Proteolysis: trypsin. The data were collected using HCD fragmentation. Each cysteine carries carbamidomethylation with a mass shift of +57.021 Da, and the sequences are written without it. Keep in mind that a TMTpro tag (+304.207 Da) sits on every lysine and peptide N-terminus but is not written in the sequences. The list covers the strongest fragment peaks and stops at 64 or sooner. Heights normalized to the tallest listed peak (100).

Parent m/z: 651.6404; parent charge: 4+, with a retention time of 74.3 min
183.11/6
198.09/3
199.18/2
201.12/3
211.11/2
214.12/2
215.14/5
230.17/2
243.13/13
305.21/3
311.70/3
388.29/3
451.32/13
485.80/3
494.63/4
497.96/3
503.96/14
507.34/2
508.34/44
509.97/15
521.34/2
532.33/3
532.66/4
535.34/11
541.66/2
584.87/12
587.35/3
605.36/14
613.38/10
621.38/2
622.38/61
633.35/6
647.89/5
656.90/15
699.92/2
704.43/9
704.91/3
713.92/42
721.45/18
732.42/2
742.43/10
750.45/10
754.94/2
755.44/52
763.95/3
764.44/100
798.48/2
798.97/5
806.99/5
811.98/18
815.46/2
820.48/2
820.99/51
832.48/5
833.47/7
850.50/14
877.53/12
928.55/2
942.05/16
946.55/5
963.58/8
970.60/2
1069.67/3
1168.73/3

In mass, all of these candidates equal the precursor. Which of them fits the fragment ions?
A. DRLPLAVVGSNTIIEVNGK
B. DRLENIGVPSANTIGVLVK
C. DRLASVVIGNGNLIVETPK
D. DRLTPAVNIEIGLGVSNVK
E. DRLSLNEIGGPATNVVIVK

DRLPLAVVGSNTIIEVNGK, option A.

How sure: 99%
Ion assignments:
214.12  int(VN)
215.14  int(TI)
243.13  int(IE)
305.21  tag ion
311.70  y3++
451.32  y1
485.80  b6++
508.34  y2
535.34  b7++
584.87  b8++
605.36  y3-NH3
613.38  b9++
622.38  y3
647.89  b10-H2O++
656.90  b10++
704.43  y4-NH3
704.91  b11-H2O++
713.92  b11++
721.45  y4
755.44  b12-H2O++
764.44  b12++
811.98  b13-H2O++
820.99  b13++
832.48  y5-H2O
833.47  y5-NH3
850.50  y5
877.53  b14++
942.05  b15++
946.55  y6-NH3
963.58  y6
970.60  b6
1069.67  b7
1168.73  b8